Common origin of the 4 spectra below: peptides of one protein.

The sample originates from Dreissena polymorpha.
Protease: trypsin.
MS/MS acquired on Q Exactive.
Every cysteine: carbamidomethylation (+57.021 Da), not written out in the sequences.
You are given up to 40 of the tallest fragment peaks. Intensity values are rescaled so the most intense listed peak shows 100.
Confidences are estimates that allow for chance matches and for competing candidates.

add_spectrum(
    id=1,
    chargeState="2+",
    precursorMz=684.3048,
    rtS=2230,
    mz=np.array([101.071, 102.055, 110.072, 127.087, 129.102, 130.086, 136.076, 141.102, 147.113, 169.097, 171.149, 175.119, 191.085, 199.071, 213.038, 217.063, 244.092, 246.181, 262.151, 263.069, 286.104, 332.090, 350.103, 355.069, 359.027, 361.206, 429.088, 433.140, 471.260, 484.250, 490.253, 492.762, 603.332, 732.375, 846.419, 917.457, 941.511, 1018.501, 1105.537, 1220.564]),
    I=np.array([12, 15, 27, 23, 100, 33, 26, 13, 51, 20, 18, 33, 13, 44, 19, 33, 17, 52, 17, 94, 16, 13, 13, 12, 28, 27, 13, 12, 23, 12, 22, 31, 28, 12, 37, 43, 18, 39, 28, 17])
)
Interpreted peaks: {"102.06": "imm(E)", "129.10": "y1-H2O", "130.09": "y1-NH3", "147.11": "y1", "199.07": "b2-CH4SO", "244.09": "NE internal", "246.18": "y2", "263.07": "b2", "286.10": "b3-CH4SO", "332.09": "b3-H2O", "350.10": "b3", "361.21": "y3", "433.14": "b4-H2O", "490.25": "y4", "603.33": "y5", "732.38": "y6", "846.42": "y7", "917.46": "y8", "1018.50": "y9", "1105.54": "y10", "1220.56": "y11"}
Candidate: M[+15.9949]DSTANELEDVK, 99%

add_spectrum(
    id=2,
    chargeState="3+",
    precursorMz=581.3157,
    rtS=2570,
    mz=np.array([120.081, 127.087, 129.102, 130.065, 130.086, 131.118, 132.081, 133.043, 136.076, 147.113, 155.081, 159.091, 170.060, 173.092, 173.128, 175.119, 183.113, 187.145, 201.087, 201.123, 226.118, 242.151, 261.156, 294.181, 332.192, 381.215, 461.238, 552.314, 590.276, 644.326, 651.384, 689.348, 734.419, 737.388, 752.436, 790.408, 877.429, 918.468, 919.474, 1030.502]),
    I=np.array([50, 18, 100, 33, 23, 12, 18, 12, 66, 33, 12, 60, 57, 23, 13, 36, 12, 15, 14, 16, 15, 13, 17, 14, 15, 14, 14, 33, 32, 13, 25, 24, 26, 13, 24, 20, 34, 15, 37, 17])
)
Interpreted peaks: {"129.10": "y1-H2O", "130.09": "y1-NH3", "147.11": "y1", "261.16": "y2", "332.19": "y3", "461.24": "y4", "552.31": "b6", "590.28": "y5", "651.38": "b7", "689.35": "y6", "734.42": "b8-H2O", "752.44": "b8", "790.41": "y7", "877.43": "y8"}
Candidate: KTGPPAVTLSTVEEANK, 99%

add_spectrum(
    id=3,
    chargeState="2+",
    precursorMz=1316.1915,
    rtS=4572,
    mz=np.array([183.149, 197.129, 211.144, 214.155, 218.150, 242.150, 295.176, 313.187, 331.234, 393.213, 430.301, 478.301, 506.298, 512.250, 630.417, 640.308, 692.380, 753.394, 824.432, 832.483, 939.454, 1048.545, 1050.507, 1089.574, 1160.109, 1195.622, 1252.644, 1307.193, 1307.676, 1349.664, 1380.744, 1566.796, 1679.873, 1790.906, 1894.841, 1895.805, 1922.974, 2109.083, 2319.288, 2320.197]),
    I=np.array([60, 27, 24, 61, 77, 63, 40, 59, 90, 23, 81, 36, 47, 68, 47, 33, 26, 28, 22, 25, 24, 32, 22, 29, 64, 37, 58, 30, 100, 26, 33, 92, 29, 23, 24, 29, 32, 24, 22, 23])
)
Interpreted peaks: {"183.15": "PI-CO internal", "211.14": "PI internal", "214.16": "a2", "218.15": "y2", "242.15": "b2", "295.18": "b3-H2O", "313.19": "b3", "331.23": "y3", "393.21": "b4-NH3", "430.30": "y4", "506.30": "b5-NH3", "512.25": "PIWD internal", "630.42": "y6", "640.31": "PIWDQ internal", "692.38": "b6-NH3", "753.39": "PIWDQL internal", "824.43": "b7", "832.48": "y8", "1048.55": "b9-NH3", "1089.57": "y10", "1160.11": "y20++", "1195.62": "y21++", "1252.64": "y11", "1307.19": "p-H2O++", "1307.68": "p-NH3++", "1380.74": "y12", "1566.80": "y14", "1679.87": "y15", "1790.91": "y16-NH3", "1922.97": "y17", "2109.08": "y18"}
Candidate: QIAPIWDQLGEKYQESDSIVIAK, 99%

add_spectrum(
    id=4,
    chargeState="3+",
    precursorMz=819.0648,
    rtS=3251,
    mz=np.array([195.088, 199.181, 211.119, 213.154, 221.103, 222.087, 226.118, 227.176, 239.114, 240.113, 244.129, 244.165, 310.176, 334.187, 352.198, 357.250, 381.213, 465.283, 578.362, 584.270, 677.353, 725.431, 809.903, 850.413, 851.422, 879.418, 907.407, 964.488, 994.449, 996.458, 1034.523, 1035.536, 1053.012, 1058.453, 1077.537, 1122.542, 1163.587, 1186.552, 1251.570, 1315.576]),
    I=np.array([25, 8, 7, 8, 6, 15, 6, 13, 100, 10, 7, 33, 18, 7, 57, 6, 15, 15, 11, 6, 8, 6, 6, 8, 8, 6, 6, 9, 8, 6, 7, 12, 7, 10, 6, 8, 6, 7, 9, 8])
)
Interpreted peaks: {"199.18": "IL-CO internal", "211.12": "a2", "221.10": "b2-H2O", "227.18": "IL internal", "239.11": "b2", "244.13": "KD internal", "310.18": "y2", "334.19": "b3-H2O", "352.20": "b3", "381.21": "y3", "465.28": "b4", "578.36": "b5", "725.43": "b6", "879.42": "y8-CH4SO", "994.45": "y9-CH4SO", "1058.45": "y9", "1122.54": "y10-CH4SO", "1186.55": "y10", "1315.58": "y11"}
Candidate: THILLFSDNVEKDSDNM[+15.9949]VAYK, 99%

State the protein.
Protein disulfide-isomerase (DPMN_032325, A0A9D4M3R1).

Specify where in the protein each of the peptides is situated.
KTGPPAVTLSTVEEANK (129-145), THILLFSDNVEKDSDNMVAYK (252-272), QIAPIWDQLGEKYQESDSIVIAK (398-420), MDSTANELEDVK (421-432).

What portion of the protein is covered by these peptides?
73/505 residues (14%).